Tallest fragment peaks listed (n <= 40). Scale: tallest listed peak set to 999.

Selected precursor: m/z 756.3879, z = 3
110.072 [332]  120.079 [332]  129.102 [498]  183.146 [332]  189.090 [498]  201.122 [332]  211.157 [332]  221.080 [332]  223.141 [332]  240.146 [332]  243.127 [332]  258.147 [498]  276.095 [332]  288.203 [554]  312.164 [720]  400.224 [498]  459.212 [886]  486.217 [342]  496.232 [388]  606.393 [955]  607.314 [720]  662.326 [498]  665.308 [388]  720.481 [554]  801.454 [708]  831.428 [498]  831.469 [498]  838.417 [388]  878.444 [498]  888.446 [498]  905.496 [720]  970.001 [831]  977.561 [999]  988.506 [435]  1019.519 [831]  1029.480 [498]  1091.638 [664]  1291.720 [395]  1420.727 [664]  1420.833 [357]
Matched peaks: 606.393 (y5+), 977.561 (y8+ +EEL), 1291.720 (y11+ +SLN), 831.469 (y14++ +QIE), 459.212 (b4+), 129.102 (y1-H2O+), 189.090 (a2+), 486.217 (internal-LNEE), 120.079 (Imm-F)
Sequence: TDLEM(ox)QIESLNEELAFLKK [90%]
PTMs: oxidation on M5 | Monoisotopic mass: 2266.1403 Da | Mass error: +0.7 ppm | Share of listed intensity explained: 26% | Cleavages seen: 5 of 18 | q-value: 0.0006 | Order not fixed by the main ion series: T1-E4, Q6-E8, S9-N11, E12-L14, A15-K19

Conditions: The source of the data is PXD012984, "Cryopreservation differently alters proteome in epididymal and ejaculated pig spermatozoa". Origin (species): Sus scrofa domesticus. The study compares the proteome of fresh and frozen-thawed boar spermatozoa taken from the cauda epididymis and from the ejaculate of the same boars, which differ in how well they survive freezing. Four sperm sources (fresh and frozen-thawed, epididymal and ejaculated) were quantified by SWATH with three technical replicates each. The sample: material: spermatozoa. Protease used: trypsin. MS instrument: TripleTOF 5600.